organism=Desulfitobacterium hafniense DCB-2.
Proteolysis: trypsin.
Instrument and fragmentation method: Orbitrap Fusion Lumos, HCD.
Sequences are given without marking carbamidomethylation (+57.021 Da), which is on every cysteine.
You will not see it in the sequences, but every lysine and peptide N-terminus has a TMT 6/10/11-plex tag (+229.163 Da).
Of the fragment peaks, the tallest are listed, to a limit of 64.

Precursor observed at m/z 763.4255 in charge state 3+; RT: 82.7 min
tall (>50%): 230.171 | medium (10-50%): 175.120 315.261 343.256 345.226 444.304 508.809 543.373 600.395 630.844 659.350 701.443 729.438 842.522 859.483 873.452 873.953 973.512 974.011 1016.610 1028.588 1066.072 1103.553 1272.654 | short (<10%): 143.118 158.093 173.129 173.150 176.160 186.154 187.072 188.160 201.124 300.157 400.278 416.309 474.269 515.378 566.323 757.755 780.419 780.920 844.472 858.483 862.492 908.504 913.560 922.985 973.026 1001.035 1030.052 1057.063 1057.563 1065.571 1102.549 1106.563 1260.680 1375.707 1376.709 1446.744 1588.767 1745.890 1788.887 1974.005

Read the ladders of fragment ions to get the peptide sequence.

The 3+ precursor ion, m/z 763.4255, has neutral mass 2287.255 Da.

Take water plus a proton (19.018) as the start and read the y series from the C-terminus:
y1 175.120: +156.102 = R
y3 345.226: +170.106 = possibly A + V, or G + L/I (order not shown)
y4 474.269: +129.043 = E
y6 659.350: +185.081 = possibly A + N, or G + Q (order not shown)
y7 1016.610: +357.260 = K(+229.16)
y9 1260.680: +244.070 = possibly D + E, or M(+15.99) + P (order not shown)
y10 1375.707: +115.027 = D
y11 1446.744: +71.037 = A
y? 1745.890: +299.146 = possibly L/I + W (order not shown)
The whole peptide (MH+) lies 542.37 above the last y ion, matching residues not identified by this step

b-ion ladder, read starting at the N-terminus, from a single proton (1.007):
b1 343.256: +342.249 = L/I with the terminal +229.16
b2 444.304: +101.048 = T
b3 543.373: +99.069 = V
b4 600.395: +57.022 = G
b5 729.438: +129.043 = E
b6 842.522: +113.084 = L/I
b7 913.560: +71.038 = A
b8 1028.588: +115.028 = D
b10 1272.654: +244.066 = possibly D + E (order not shown)

Result: LTVGELAD[244.066]K[185.081]E[170.106]R, incomplete where a mass is shown. L = Leu or Ile.

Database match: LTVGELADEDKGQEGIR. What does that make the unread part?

The gap of 244.066 is ED, calculated 244.070.
The gap of 185.081 is GQ, calculated 185.080.
The gap of 170.106 is GI, calculated 170.106.
The peptide's calculated mass is 2287.243 Da.

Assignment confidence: 99%
Labelled peaks:
230.171  tag ion
508.809  y7++
729.438  b5
175.120  y1
345.226  y3
444.304  b2
343.256  b1
630.844  y9++
315.261  a1
1028.588  b8
974.011  y16++ isotope
543.373  b3
600.395  b4
842.522  b6
1272.654  b10
973.512  y16++
659.350  y6
1016.610  y7
873.953  y14++ isotope
701.443  a5
873.452  y14++
173.129  int. TV-CO
913.560  b7
158.093  y1-NH3
515.378  a3
566.323  y8++
780.920  y12++ isotope
922.985  y15++
1446.744  y11
1260.680  y9
780.419  y12++
474.269  y4
1376.709  y10 isotope
187.072  int. GE
757.755  precursor-NH3+++
1745.890  y14
1375.707  y10
416.309  a2
300.157  int. GEL
201.124  int. TV
1001.035  b15++